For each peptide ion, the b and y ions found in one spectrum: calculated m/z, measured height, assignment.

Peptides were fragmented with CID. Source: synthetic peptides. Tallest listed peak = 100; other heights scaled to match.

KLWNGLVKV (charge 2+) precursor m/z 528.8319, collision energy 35
242.186 8 b2
246.181 24 y2
300.169 1 b5++
345.250 7 y3
428.266 5 b3
458.334 2 y4
464.784 3 y8++
470.292 18 b8++
515.355 7 y5
542.309 2 b4
599.330 1 b5
629.398 8 y6
712.414 17 b6
811.482 100 b7
815.477 37 y7
928.561 31 y8
939.577 9 b8

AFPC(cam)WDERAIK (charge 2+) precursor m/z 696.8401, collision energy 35
487.335 2 y4
567.245 3 b9++
587.787 100 y9++
616.378 5 y5
661.322 3 y10++
731.405 2 y6
917.484 4 y7
1077.515 2 y8
1133.483 2 b9
1174.567 7 y9
1246.567 6 b10

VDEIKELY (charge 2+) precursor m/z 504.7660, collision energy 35
182.081 70 y1
215.103 27 b2
293.166 2 b5++
295.165 6 y2
344.145 16 b3
357.687 4 b6++
397.718 9 y6++
414.229 35 b7++
424.208 2 y3
455.232 3 y7++
457.229 15 b4
552.303 33 y4
585.324 4 b5
665.387 25 y5
714.367 9 b6
794.429 51 y6
827.451 100 b7
909.456 12 y7

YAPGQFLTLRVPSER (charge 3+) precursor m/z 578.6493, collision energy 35
235.108 12 b2
701.894 8 y12++
750.420 100 y13++

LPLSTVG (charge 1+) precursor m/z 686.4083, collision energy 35
211.144 6 b2
324.228 13 b3
363.187 12 y4
411.260 14 b4
476.271 17 y5
512.308 24 b5
573.324 19 y6
611.376 100 b6

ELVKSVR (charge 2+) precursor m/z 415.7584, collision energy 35
175.119 20 y1
235.652 3 b4++
243.134 35 b2
245.161 14 y4++
274.187 10 y2
294.695 45 y5++
328.703 3 b6++
342.202 10 b3
351.237 50 y6++
361.219 79 y3
470.297 5 b4
489.314 83 y4
557.329 4 b5
588.383 100 y5
656.398 8 b6
701.467 2 y6

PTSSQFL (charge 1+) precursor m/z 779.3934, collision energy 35
279.170 2 y2
286.140 3 b3
373.172 4 b4
407.229 5 y3
494.261 4 y4
501.230 47 b5
581.293 7 y5
648.299 100 b6
682.341 3 y6

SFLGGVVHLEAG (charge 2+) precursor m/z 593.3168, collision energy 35
235.108 25 b2
276.119 2 y3
348.192 16 b3
389.203 5 y4
391.214 2 y8++
399.219 2 b8++
405.213 9 b4
455.761 3 b9++
462.235 6 b5
476.267 55 y10++
520.282 51 b10++
526.262 20 y5
549.801 12 y11++
555.801 100 b11++
561.303 25 b6
625.330 29 y6
660.372 10 b7
724.399 7 y7
781.420 25 y8
797.430 8 b8
838.442 70 y9
910.515 8 b9
951.526 44 y10
1039.557 69 b10

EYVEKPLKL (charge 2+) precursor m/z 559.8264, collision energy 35
260.197 19 y2
293.113 31 b2
299.718 1 y5++
364.239 3 y6++
373.281 3 y3
373.690 44 b6++
392.182 9 b3
413.773 40 y7++
430.232 10 b7++
470.334 55 y4
494.279 100 b8++
495.305 45 y8++
521.224 12 b4
598.429 49 y5
649.319 2 b5
727.471 66 y6
826.540 68 y7
859.456 39 b7
987.551 6 b8

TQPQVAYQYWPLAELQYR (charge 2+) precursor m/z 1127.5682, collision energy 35
466.241 2 y3
554.293 2 b5
579.325 4 y4
625.330 3 b6
708.367 6 y5
779.405 4 y6
788.394 3 b7
850.925 3 y13++
892.489 1 y7
916.452 3 b8
989.541 44 y8
1013.015 100 y16++
1079.516 9 b9
1175.621 25 y9
1265.595 14 b10
1338.684 14 y10
1466.743 11 y11
1546.769 2 b13
1629.806 9 y12
1675.812 1 b14
1700.843 9 y13
1799.911 2 y14

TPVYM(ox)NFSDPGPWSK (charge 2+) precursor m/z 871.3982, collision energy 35
298.176 2 b3
461.239 2 b4
517.277 3 y4
574.298 2 y5
608.275 2 b5
671.351 100 y6
722.318 4 b6
772.348 3 y13++
786.378 5 y7
820.874 7 y14++
873.410 1 y8
956.418 2 b8
1020.479 4 y9
1071.445 67 b9
1134.521 8 y10
1225.519 2 b11
1281.557 6 y11
1444.620 9 y12
1508.651 2 b13
1543.689 1 y13
1595.683 2 b14